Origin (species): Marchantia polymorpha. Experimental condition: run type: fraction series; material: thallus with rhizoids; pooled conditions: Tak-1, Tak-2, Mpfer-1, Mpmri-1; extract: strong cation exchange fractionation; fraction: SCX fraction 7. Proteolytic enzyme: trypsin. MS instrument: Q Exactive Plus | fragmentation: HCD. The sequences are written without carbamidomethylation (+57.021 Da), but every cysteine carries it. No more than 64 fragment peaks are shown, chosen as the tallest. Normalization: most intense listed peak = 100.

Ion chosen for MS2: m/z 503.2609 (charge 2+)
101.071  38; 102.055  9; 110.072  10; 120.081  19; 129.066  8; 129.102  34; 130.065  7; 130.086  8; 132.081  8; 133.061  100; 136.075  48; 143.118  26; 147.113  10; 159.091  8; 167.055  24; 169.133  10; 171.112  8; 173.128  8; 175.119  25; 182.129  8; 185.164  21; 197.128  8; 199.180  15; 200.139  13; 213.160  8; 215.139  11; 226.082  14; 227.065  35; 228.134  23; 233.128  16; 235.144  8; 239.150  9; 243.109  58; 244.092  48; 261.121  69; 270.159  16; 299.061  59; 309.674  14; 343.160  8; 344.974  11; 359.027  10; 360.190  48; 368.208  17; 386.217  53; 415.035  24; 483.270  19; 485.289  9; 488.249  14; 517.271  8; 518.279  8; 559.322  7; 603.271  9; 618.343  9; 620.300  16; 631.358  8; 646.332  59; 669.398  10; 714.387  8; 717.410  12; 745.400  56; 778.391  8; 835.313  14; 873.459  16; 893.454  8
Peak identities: 133.06 = y1 | 261.12 = y2 | 360.19 = y3 | 620.30 = y5 | 200.14 = b2 | 386.22 = b3 | 483.27 = b4 | 646.33 = b5 | 745.40 = b6 | 873.46 = b7 | 243.11 = y2-H2O | 244.09 = y2-NH3 | 343.16 = y3-NH3 | 603.27 = y5-NH3 | 182.13 = b2-H2O | 368.21 = b3-H2O | 618.34 = a5 | 717.41 = a6 | 228.13 = int. VQ | 488.25 = int. PYVQ | 101.07 = immonium Q | 136.08 = immonium Y | 159.09 = immonium W
Proposed peptide: KAWPYVQN, high
Modified residues: none
Molecular formula: C48H68N12O12
Theoretical neutral mass: 1004.5080 Da
Mass error: -0.7 ppm
Intensity explained: 56%
Bonds covered: 6 of 7
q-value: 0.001
Termini: one end was not made by the enzyme
Order not shown by the fragments: K1-A2